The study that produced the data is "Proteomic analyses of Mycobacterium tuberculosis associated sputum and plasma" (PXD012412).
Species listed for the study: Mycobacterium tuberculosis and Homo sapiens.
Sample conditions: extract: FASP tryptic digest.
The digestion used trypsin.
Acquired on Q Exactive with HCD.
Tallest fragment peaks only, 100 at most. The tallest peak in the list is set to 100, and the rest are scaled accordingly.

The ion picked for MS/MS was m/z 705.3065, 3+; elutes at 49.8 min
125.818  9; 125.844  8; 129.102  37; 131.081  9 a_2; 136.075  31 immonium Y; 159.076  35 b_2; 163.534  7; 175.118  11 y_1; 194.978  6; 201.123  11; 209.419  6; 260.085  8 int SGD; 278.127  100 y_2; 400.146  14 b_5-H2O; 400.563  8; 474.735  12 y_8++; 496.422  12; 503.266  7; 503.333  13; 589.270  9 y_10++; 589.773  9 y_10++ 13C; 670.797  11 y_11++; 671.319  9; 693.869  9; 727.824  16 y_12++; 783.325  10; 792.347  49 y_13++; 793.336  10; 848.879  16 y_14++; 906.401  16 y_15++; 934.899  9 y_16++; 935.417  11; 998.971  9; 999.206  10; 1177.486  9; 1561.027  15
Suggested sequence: TGSGDIENYNDATQVRDCR [99%]
Chemical formula: C83H132N28O35S; Precursor error: -7.3 ppm; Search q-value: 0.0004; Residues the ladder does not order: T1-G2, N10-D11, A12-D17